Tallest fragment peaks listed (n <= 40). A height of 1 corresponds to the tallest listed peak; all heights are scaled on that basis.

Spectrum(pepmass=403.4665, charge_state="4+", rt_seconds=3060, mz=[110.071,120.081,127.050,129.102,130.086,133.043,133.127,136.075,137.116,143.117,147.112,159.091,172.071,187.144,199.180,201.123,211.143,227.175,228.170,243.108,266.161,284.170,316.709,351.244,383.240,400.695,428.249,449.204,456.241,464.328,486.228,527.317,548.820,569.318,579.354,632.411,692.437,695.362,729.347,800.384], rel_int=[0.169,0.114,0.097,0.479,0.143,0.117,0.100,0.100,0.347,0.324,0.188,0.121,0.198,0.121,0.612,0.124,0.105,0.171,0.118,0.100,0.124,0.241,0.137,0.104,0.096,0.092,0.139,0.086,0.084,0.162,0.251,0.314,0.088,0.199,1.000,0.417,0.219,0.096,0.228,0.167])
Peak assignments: 147.112: y1 +K, 284.170: y2 +H, 383.240: y3 +V, 569.318: y4 +W, 729.347: y5 +C(+57.02), 800.384: y6 +A, 400.695: y6^2, 486.228: y8^2 +GN, 228.170: b2 +VK, 527.317: b5 +IAD, 129.102: y1-H2O, 130.086: y1-NH3, 266.161: y2-H2O, 449.204: y7-NH3^2, 211.143: b2-NH3, 243.108: internal-GNA, 428.249: internal-KIAD, 110.071: immonium H, 133.043: immonium C(cam), 159.091: immonium W
Peptide call: VKIADLGNAC(+57.02)WVHK (confidence 0.99)
Mods: carbamidomethylation on C10
Molecular formula: C72H115N21O19S
Theoretical neutral mass: 1609.8399 Da
Bond coverage: 9 of 13

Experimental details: The sample material stems from Homo sapiens. Experimental condition: extract: whole proteome; method: triplex SILAC (light/medium/heavy), basic reversed-phase fractionation, Q Exactive; silac mix: light lenalidomide 1 uM, medium lenalidomide 10 uM, heavy DMSO; fraction: 16. The proteins had been digested by trypsin. Peptides were fragmented with HCD.